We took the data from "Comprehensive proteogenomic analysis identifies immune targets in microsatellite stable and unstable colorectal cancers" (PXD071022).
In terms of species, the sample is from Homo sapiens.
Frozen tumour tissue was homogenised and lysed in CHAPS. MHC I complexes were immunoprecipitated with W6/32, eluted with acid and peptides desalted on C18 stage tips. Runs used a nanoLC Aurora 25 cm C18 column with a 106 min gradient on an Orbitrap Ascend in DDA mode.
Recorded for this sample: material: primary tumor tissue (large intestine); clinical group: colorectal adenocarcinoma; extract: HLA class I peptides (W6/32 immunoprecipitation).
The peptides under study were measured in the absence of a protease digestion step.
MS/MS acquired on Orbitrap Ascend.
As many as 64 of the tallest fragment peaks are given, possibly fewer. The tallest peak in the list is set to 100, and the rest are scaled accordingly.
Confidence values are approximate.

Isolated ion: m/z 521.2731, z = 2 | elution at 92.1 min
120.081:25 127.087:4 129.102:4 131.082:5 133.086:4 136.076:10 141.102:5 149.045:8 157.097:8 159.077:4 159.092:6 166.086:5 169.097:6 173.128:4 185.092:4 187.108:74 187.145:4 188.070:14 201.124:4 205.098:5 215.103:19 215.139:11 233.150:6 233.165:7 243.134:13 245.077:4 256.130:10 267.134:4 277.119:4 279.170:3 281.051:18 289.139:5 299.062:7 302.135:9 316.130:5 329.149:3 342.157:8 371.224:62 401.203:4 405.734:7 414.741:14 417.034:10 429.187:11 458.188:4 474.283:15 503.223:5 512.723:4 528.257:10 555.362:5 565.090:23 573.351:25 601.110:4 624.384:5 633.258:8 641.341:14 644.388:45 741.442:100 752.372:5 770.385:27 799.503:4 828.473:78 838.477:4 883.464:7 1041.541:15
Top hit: SAIELVSHW (highly likely, 90%)
PTMs: none | Explained intensity: 14% | Neutral mass: 1040.532 Da | Residues whose order the peaks leave open: S1-A2
Assigned peaks: 131.08 [a2+], 159.08 [b2+], 159.09 [immonium W], 205.10 [y1+], 342.16 [y2+], 401.20 [b4+], 429.19 [y3+], 528.26 [y4+], 641.34 [y5+], 752.37 [y6-H2O+], 770.39 [y6+], 883.46 [y7+], 1041.54 [prec+]